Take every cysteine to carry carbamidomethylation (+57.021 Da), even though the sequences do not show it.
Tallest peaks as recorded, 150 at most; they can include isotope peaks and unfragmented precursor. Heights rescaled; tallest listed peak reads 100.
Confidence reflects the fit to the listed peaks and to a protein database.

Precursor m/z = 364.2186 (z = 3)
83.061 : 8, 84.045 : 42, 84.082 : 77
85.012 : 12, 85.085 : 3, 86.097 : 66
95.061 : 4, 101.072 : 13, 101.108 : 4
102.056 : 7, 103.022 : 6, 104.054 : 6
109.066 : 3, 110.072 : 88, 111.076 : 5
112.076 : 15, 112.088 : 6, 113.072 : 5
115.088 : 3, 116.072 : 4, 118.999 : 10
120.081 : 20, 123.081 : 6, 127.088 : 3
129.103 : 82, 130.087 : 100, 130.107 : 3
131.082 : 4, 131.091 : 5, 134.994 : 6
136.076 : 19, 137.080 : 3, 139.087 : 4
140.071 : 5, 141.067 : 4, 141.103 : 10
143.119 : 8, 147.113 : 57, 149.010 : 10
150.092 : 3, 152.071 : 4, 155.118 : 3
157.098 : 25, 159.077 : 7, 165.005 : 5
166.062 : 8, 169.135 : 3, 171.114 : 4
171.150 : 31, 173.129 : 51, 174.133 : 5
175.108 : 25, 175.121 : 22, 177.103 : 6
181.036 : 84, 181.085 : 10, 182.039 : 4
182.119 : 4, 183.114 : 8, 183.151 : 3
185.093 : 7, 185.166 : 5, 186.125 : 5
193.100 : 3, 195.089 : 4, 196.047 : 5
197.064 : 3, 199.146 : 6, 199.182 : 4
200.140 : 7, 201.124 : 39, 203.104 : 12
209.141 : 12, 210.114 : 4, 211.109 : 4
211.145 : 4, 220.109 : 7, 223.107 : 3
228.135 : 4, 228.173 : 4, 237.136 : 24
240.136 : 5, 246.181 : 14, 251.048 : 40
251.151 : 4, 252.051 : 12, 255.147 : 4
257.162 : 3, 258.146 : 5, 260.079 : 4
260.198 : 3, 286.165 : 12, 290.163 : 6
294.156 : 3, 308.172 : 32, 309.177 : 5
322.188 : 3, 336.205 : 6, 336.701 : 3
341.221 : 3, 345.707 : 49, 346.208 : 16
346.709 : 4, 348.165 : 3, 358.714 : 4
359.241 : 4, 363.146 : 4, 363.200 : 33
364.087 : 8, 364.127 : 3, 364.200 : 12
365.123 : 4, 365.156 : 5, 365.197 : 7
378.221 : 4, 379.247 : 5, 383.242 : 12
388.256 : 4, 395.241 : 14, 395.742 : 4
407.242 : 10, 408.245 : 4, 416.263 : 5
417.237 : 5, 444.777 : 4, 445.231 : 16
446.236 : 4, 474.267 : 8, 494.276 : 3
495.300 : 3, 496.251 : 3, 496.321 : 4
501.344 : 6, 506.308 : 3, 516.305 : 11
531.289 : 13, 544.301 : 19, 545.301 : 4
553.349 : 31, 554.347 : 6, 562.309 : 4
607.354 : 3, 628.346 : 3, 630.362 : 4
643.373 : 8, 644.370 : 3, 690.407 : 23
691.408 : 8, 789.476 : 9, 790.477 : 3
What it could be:
1) TTVVHGLHVK, 0.99
Modifications: none
Monoisotopic mass: 1089.6295 Da
Precursor mass error: +4.1 ppm
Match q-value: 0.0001
Observed mass: 1089.634 Da
Order not shown by the fragments: none
What each peak is: 84.082 = imm. K-NH3, 85.085 = imm. K-NH3+i, 86.097 = imm. L/I, 101.108 = imm. K, 110.072 = imm. H, 111.076 = imm. H+i, 129.103 = y1-H2O, 130.087 = y1-NH3, 130.107 = y1-H2O+i, 131.091 = y1-NH3+i, 147.113 = y1, 175.108 = a2, 185.093 = b2-H2O, 203.104 = b2, 228.173 = y2-H2O, 246.181 = y2, 294.156 = int VHG, 308.172 = int HGL, 309.177 = int HGL+i, 336.205 = int VVH, 345.707 = y6^2, 346.208 = y6^2+i, 346.709 = y6^2+2i, 383.242 = y3, 395.241 = y7^2, 395.742 = y7^2+i, 407.242 = int VHGL, 408.245 = int VHGL+i, 444.777 = y8^2, 445.231 = int HGLH, 446.236 = int HGLH+i, 495.300 = y9^2, 496.321 = y4, 553.349 = y5, 554.347 = y5+i, 690.407 = y6, 691.408 = y6+i, 789.476 = y7, 790.477 = y7+i

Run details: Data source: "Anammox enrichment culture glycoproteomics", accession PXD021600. The study covers Candidatus Kuenenia stuttgartensis and Candidatus Brocadia sapporoensis. Recorded for this sample: material: enrichment culture biomass. Digestion enzyme: trypsin. Acquired on Q Exactive with HCD.